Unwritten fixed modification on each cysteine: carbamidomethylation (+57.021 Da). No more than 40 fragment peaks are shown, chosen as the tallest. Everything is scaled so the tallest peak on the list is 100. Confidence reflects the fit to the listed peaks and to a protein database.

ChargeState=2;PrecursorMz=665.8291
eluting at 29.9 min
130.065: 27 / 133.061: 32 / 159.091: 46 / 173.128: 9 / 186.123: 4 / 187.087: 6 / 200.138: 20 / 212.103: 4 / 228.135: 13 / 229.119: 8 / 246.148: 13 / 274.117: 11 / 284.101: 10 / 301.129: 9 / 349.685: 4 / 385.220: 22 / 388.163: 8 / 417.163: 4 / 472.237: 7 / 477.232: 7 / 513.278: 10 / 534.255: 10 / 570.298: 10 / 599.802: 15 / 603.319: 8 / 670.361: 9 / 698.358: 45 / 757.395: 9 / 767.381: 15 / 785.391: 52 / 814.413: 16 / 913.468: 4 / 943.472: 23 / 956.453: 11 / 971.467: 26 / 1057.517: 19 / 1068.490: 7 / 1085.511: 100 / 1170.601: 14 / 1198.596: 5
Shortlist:
1) RLDQGQSWNIN, 99%
Chemical formula: C56H87N19O19
Explained intensity: 81%
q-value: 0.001
From protein: Thaumatin-like protein (E3SU11)
Neutral mass: 1329.644 Da
Order not shown by the fragments: R1-D3
Peak assignments:
- y1, 133.061
- y2, 246.148
- b3, 385.220
- b4, 513.278
- b5, 570.298
- b6, 698.358
- b6++, 349.685
- b7, 785.391
- b8, 971.467
- b9, 1085.511
- b10, 1198.596
- b10++, 599.802
- y2-H2O, 228.135
- y2-NH3, 229.119
- b7-H2O, 767.381
- b8-H2O++, 477.232
- b9-NH3, 1068.490
- b9-H2O++, 534.255
- a6, 670.361
- a7, 757.395
- a8, 943.472
- a9, 1057.517
- a10, 1170.601
- internal SW, 274.117
- internal WN, 301.129
- internal SWN, 388.163
- W immonium, 159.091

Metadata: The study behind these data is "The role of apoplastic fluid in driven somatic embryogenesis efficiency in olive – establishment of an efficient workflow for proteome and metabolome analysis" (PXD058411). This one is from Olea europaea subsp. europaea. Sample details: strain: cultivar Galega vulgar, embryogenic line; material: conditioned culture medium (secretome). Enzyme used for proteolysis: trypsin. The measurements were made on Orbitrap Exploris 240.